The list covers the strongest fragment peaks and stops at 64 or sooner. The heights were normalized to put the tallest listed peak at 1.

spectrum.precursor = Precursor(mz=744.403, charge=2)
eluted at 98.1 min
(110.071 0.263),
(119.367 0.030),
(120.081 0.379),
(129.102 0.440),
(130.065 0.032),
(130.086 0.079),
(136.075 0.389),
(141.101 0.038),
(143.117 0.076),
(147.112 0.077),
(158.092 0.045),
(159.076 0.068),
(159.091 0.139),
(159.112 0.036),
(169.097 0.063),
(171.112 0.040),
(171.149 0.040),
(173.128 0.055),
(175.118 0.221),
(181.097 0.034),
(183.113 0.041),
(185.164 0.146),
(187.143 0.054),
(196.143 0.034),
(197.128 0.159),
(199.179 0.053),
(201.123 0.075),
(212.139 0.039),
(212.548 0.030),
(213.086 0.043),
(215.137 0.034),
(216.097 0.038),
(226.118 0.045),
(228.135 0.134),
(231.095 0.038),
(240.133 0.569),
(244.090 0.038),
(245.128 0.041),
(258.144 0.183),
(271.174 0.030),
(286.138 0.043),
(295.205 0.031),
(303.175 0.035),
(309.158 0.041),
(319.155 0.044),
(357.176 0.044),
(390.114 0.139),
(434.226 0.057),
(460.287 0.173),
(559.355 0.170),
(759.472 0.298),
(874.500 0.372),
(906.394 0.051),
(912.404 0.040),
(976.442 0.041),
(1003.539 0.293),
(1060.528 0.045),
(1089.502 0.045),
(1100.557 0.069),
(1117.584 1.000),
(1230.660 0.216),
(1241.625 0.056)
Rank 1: GTVINEDSLVTALR [90%]
Mods: none
Formula: C63H110N18O23
Share of listed intensity explained: 53%
Backbone bonds with an ion: 9 of 13
From protein: D-isomer specific 2-hydroxyacid dehydrogenase NAD-binding domain-containing protein (MEDL_66808, A0A8S3VJZ0)
Location: 203-216
Protein's organism: Mytilus edulis
Measured neutral mass: 1486.791 Da
What each peak is: 158.092 (y1-17); 159.076 (b2); 173.128 (int. TV-28); 175.118 (y1); 183.113 (int. TV-18); 201.123 (int. TV); 228.135 (int. IN); 240.133 (b3-18); 258.144 (b3); 271.174 (y2-17); 357.176 (int. INE); 460.287 (y4); 559.355 (y5); 759.472 (y7); 874.500 (y8); 1003.539 (y9); 1100.557 (y10-17); 1117.584 (y10); 1230.660 (y11)

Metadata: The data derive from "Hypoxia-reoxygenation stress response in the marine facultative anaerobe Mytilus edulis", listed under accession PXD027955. Sample species: Mytilus edulis. The sample: material: digestive gland mitochondria; extract: phosphoprotein enrichment; treatment: hypoxia-reoxygenation (10 min anoxia, 15 min reoxygenation). Proteolysis: trypsin. Acquisition was done on Q Exactive.